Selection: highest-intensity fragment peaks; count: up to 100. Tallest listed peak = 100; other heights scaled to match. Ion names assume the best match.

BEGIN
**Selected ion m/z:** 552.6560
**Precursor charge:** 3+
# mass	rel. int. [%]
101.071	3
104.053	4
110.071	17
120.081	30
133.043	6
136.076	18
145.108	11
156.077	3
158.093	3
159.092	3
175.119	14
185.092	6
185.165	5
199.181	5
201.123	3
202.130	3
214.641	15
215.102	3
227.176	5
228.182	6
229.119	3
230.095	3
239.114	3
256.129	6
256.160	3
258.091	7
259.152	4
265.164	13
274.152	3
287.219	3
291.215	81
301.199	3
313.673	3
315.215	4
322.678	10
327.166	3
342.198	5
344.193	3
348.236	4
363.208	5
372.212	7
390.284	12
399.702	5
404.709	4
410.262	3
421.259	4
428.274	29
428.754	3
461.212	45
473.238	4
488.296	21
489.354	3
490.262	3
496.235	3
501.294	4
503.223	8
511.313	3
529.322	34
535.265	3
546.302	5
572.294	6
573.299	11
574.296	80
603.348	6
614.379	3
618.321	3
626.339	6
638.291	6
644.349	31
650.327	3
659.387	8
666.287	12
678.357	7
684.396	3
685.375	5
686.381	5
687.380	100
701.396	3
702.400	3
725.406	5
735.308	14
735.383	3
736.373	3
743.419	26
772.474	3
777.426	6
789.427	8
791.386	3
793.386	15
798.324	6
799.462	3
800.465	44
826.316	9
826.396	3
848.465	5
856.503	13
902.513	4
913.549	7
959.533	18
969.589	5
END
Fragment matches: y1 (291.215), y2 (428.274), y2^2 (214.641), y3 (529.322), y3^2 (265.164), y4 (644.349), y4^2 (322.678), y5 (743.419), y5^2 (372.212), y6 (856.503), y6^2 (428.754), y7 (969.589), b1 (259.152), b3 (461.212), b4 (574.296), b5 (687.380), b6 (800.465), b7 (913.549), y2-H2O (410.262), y3-H2O (511.313), y3-H2O^2 (256.160), y4-H2O (626.339), y4-H2O^2 (313.673), y5-H2O (725.406), y5-H2O^2 (363.208), a4 (546.302), a5 (659.387), a6 (772.474), internal LL-CO (199.181), internal DL-CO (201.123), internal VD (215.102), internal LL (227.176), internal DL (229.119), internal TH (239.114), imm H (110.071), whole tag (145.108)
Sequences that fit:
1. [iTRAQ4plex]-NSDLLLLVDTHK[iTRAQ4plex] | 99%
Elemental formula: C68[13C]6H126N18[15N]2O22
Calculated monoisotopic mass: 1654.9498 Da
Protein match: Protein GOLM2 (Golm2, Q6P2L7)
Neutral mass: 1654.946 Da
Order taken from the database: S2-D3

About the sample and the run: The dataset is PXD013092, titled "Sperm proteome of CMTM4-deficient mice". Taxonomy: Mus musculus. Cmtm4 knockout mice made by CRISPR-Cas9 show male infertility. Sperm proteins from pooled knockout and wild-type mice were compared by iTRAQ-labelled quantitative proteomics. Recorded for this sample: material: sperm; itraq mix: Cmtm4 knockout and wild type. enzyme=trypsin. Measurements were performed with Q Exactive as the instrument.